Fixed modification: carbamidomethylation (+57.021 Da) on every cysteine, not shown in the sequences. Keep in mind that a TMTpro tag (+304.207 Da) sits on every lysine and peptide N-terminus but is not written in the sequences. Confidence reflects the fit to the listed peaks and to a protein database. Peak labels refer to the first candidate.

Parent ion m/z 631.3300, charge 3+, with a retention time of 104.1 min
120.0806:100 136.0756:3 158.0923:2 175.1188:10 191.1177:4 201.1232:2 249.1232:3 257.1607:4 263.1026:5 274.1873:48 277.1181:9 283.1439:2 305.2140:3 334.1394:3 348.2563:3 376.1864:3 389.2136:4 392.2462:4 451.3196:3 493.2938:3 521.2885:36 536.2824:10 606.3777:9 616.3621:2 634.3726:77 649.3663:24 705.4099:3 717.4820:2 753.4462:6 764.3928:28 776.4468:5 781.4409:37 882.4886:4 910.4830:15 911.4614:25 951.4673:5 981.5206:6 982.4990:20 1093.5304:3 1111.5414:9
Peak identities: y1 +R = 175.1188; y2 +V = 274.1873; y3 +D = 389.2136; y4 +F = 536.2824; y5 +L = 649.3663; y6 +D = 764.3928; y7 +F = 911.4614; y8 +A = 982.4990; y9 +E = 1111.5414; b1 +S = 392.2462; b2 +E = 521.2885; b3 +L = 634.3726; b4 +F = 781.4409; b5 +E = 910.4830; b6 +A = 981.5206; y1-NH3 = 158.0923; y2-NH3 = 257.1607; y9-H2O = 1093.5304; b3-H2O = 616.3621; a2 = 493.2938; a3 = 606.3777; a4 = 753.4462; a5 = 882.4886; int(FE-CO) = 249.1232; int(FD) = 263.1026; int(FE) = 277.1181; int(AFD) = 334.1394; int(FDL) = 376.1864; immonium F = 120.0806; intact tag = 305.2140
Proposed peptide: SELFEAFDLFDVR (confidence 99%)
Modified residues: only the fixed ones
Formula: C82[13C]7H131N17[15N]2O26
Monoisotopic mass: 1890.9688 Da
Precursor error: -0.3 ppm
Share of listed intensity explained: 94%
Backbone bonds with an ion: 12 of 12
Precursor neutral mass: 1890.968 Da

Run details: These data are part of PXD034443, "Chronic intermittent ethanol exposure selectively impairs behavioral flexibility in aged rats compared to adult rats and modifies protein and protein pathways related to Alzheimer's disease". The biological source of the sample is Rattus norvegicus. Sample conditions: material: hippocampus; time: aged (70 weeks old at start); tmt mix: ethanol gavage and water gavage rats; fraction: 17. Protease: trypsin. The measurements were made on Q Exactive HF.